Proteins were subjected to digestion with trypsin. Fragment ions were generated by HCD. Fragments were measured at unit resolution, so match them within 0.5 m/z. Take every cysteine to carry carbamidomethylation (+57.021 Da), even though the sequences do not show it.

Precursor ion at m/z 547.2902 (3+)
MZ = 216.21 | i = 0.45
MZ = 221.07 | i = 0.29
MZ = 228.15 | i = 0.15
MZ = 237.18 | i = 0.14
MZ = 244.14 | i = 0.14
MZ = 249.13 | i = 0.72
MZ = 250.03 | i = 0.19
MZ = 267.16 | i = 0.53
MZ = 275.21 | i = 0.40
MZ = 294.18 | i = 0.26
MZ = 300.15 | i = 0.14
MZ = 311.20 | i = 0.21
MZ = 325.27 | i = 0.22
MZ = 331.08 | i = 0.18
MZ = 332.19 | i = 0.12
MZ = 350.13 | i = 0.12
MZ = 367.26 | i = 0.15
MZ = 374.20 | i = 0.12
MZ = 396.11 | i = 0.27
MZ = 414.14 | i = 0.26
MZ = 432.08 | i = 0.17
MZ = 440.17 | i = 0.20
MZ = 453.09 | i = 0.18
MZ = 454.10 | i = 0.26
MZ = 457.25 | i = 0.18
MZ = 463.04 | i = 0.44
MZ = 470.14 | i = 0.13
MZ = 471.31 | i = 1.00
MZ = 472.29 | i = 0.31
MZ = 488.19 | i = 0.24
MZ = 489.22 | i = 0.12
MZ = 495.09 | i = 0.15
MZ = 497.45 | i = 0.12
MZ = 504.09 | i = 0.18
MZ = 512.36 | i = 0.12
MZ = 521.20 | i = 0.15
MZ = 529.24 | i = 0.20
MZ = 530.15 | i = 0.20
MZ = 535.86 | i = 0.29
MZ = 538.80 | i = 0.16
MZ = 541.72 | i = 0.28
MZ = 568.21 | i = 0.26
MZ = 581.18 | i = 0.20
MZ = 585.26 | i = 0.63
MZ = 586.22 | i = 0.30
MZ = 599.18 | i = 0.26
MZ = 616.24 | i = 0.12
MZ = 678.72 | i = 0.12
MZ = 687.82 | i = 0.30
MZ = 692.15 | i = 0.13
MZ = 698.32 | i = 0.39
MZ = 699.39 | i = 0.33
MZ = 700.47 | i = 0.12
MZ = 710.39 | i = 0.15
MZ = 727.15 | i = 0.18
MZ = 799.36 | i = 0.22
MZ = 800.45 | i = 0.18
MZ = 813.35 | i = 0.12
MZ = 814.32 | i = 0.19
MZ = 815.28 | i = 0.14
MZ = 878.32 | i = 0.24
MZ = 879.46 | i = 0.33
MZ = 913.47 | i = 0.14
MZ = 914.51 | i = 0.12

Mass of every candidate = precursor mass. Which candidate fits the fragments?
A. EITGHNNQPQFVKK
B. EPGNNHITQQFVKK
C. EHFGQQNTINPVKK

C
Matching the b and y ions to the spectrum gives 6 for A, 9 for B and 16 for C.

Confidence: 0.99
Peak identities:
b2-H2O: 249.13
b2: 267.16
y2: 275.21
b5^2+: 300.15
y3: 374.20
b3-H2O: 396.11
b3: 414.14
y8^2+: 457.25
y4: 471.31
y4 13C: 472.29
y9^2+: 521.20
b5-H2O: 581.18
y5 or b10^2+: 585.26
b5: 599.18
y6: 698.32
b6: 727.15
y7: 799.36
y8: 913.47